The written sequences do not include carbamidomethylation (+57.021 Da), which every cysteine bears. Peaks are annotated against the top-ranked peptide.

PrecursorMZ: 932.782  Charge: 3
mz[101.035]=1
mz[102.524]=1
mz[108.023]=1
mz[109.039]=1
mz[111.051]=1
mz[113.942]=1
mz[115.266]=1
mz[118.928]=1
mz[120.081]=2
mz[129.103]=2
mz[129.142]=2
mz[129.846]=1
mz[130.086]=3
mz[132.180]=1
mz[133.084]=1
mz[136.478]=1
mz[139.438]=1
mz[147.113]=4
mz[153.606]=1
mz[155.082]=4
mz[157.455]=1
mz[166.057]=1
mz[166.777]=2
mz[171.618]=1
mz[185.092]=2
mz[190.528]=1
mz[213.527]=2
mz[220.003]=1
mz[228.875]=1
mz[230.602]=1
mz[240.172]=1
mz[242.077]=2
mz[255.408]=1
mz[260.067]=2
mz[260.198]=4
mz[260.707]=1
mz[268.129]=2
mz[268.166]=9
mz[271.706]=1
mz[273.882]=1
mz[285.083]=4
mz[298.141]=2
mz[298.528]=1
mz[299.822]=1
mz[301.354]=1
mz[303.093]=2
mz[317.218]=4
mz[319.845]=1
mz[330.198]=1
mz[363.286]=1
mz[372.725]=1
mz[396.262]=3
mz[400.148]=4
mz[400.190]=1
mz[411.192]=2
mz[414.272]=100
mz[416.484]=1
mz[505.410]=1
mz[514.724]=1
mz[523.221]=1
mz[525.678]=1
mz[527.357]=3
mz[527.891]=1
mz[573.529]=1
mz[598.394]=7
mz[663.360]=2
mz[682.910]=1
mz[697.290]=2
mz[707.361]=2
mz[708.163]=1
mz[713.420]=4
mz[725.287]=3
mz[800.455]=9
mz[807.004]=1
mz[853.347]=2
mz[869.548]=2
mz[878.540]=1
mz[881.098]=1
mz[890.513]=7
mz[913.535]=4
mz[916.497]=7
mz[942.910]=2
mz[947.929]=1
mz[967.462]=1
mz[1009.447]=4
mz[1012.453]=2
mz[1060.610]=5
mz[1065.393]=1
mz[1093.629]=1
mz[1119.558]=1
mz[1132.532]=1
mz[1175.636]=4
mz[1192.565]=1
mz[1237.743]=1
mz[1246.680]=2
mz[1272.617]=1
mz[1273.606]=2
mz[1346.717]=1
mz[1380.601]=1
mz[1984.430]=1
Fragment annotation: 147.113 -> y1 +K, 260.198 -> y2 +L, 317.218 -> y3 +G, 414.272 -> y4 +P, 527.357 -> y5 +I, 598.394 -> y6 +A, 713.420 -> y7 +D, 800.455 -> y8 +S, 913.535 -> y9 +L, 1060.610 -> y10 +F, 1175.636 -> y11 +D, 1246.680 -> y12 +A, 101.035 -> b1 +[Carbamyl]-G, 303.093 -> b3 +SD, 400.148 -> b4 +P, 725.287 -> b7 +STH, 853.347 -> b8 +Q, 1009.447 -> b9 +R, 129.103 -> y1-H2O, 130.086 -> y1-NH3, 396.262 -> y4-H2O, 285.083 -> b3-H2O, 697.290 -> a7, 155.082 -> internal PG, 185.092 -> internal PS, 268.166 -> internal IPG, 411.192 -> internal PPSE, 707.361 -> internal PSTHQR, 120.081 -> imm(F)
Call: [Carbamyl]-GSDPSTHQRPPSEMADFLSDAIPGLK 0.99
Formula: C119H186N34O42S
Share of listed intensity explained: 65%
Bonds covered: 18 of 25
Protein match: TBC1 domain family member 15 (TBC1D15, Q8TC07)
Position in protein: 263-288
Taxon: Homo sapiens
Observed mass: 2795.324 Da

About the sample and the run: The sample derives from Homo sapiens. Sample conditions: clinical group: histologically normal; time: adult; material: CD4+ T cells; extract: basic reversed-phase peptide fractionation; method: basic reversed-phase fractionation, LTQ Orbitrap Velos; fraction: 18. Protease for the digest: trypsin. Fragmentation method: HCD.